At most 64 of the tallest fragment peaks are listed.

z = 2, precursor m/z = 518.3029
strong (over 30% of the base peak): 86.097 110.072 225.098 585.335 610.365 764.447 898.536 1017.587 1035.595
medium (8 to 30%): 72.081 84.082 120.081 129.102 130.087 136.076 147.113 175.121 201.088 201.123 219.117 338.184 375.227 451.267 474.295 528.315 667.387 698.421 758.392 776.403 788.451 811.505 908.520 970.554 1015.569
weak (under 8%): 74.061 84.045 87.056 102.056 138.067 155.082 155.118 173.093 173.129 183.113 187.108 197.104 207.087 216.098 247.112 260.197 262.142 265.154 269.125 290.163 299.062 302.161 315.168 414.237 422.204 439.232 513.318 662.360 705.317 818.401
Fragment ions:
- y1 +K, 147.113
- y2 +I, 260.197
- y5 +PGN, 528.315
- y6 +G, 585.335
- y7 +L, 698.421
- y8 +I, 811.505
- y9 +S, 898.536
- b2 +HS, 225.098
- b3 +I, 338.184
- b4 +L, 451.267
- b7 +GPG, 662.360
- b8 +N, 776.403
- y1-H2O, 129.102
- y1-NH3, 130.087
- y4-NH3, 414.237
- b2-H2O, 207.087
- b8-H2O, 758.392
- a2, 197.104
- prec, 1035.595
- internal GP, 155.082
- internal SI-CO, 173.129
- internal SI-H2O, 183.113
- internal SI, 201.123
- internal PGN, 269.125
- K-NH3 immonium, 84.082
- L/I immonium, 86.097
- N immonium, 87.056
- H immonium, 110.072
Shortlist:
#1 HSILGPGNIK | 99%
Modifications: none
Precursor error: +3.8 ppm
Intensity explained: 59%
Bonds covered: 8 of 9
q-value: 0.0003
From protein: Ubiquitin carboxyl-terminal hydrolase 8 (USP8, P40818)
Taxon: Homo sapiens
Precursor neutral mass: 1034.591 Da
Order taken from the database: P6-G7

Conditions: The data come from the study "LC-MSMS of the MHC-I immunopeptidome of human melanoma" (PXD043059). The biological source of the sample is Homo sapiens. Sample details: extract: MHC class I immunoprecipitated peptides. Digestion enzyme: none used. Instrument: orbitrap.